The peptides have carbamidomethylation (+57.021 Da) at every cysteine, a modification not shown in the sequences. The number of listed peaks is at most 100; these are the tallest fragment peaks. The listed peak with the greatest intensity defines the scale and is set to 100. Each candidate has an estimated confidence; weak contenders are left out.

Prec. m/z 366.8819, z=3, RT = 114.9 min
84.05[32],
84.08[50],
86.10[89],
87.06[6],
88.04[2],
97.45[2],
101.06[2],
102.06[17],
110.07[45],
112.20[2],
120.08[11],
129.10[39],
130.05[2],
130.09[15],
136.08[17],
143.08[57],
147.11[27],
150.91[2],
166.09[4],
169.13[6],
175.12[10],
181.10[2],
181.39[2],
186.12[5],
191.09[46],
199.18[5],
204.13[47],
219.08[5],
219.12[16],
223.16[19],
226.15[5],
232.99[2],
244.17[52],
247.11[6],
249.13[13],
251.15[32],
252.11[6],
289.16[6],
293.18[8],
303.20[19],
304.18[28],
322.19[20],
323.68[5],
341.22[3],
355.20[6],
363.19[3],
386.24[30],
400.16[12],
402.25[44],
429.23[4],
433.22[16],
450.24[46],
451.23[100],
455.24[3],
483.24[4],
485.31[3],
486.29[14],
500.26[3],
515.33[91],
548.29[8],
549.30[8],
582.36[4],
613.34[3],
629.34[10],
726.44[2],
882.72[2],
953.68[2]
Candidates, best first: {"KHYAILEPK": "50%", "KHYALLEPK": "50%"}
These differ only by I and L, which have the same mass.
Measured neutral mass: 1097.624 Da
Peak annotations (top candidate): 147.11 -> y1, 244.17 -> y2, 486.29 -> y4, 429.23 -> b3, 500.26 -> b4, 613.34 -> b5, 129.10 -> y1-H2O, 130.09 -> y1-NH3, 226.15 -> y2-H2O, 355.20 -> y3-H2O, 249.13 -> b2-NH3, 483.24 -> b4-NH3, 84.05 -> imm(E-H2O), 84.08 -> imm(K-NH3), 86.10 -> imm(L/I), 102.06 -> imm(E), 110.07 -> imm(H), 136.08 -> imm(Y)
Apparently also in the isolation window: HLAEPVM[+15.9949]VGK (3+), giving 204.13 -> y2, 251.15 -> b2, 303.20 -> y3, 322.19 -> b3, 450.24 -> y4, 451.23 -> b4, 548.29 -> b5

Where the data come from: Recorded for this sample: organism: Helicobacter pylori. The proteins had been digested by trypsin.